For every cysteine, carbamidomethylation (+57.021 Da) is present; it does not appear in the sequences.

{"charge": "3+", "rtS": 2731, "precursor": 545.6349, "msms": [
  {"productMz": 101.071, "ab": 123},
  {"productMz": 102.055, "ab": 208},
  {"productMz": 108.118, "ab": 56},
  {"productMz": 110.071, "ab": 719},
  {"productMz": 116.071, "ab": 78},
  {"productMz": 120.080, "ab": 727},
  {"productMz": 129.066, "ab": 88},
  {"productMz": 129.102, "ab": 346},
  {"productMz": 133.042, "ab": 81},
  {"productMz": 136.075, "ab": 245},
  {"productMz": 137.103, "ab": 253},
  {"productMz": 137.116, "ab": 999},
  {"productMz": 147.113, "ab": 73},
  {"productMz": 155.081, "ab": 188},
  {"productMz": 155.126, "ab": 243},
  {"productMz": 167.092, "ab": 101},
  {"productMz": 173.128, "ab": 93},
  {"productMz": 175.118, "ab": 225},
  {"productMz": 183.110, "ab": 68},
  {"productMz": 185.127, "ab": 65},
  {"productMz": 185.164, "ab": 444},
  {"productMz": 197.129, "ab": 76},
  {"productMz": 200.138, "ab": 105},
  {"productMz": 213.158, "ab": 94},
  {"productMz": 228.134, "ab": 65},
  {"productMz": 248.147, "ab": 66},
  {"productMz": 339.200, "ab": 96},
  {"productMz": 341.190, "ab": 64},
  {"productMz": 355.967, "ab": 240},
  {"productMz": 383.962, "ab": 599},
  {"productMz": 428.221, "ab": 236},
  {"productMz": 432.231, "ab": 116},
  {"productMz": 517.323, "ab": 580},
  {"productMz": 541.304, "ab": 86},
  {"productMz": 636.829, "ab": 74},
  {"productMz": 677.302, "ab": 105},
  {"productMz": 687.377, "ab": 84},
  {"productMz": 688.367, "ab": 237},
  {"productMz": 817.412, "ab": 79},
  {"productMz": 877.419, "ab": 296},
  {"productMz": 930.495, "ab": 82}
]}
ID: K(+8.01)QVFGHLEFLSGEK(+8.01)
Certainty: 0.99
Also possible: none found
Modifications: a heavy SILAC label on K1 and a heavy SILAC label on K14; Chemical formula: C63[13C]12H115N15[15N]4O21; Bonds covered: 7 of 13; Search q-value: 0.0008; Protein's organism: Homo sapiens; Precursor neutral mass: 1633.883 Da; Residues whose order the peaks leave open: K1-H6, G12-E13
Fragment assignments:
| m/z | ion |
|---|---|
| 137.116 | y1-H2O |
| 120.080 | imm(F) |
| 110.071 | imm(H) |
| 155.126 | y1 |
| 688.367 | y6 |
| 428.221 | y4 |
| 102.055 | imm(E) |
| 101.071 | imm(Q) |
| 541.304 | y5 |
| 687.377 | b6-H2O |
| 930.495 | y8 |
| 817.412 | y7 |
| 248.147 | b2-NH3 |
| 341.190 | y3 |

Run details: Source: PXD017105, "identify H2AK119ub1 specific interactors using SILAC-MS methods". Sample origin: Homo sapiens. Recorded for this sample: strain: HEK293T; material: nuclear extract pull-down; extract: mononucleosome pull-down, in-gel digest; bait: H2AK119ub1 mononucleosome and unmodified H2A mononucleosome mixed. Digestion protease: trypsin. Instrument: Q Exactive, HCD.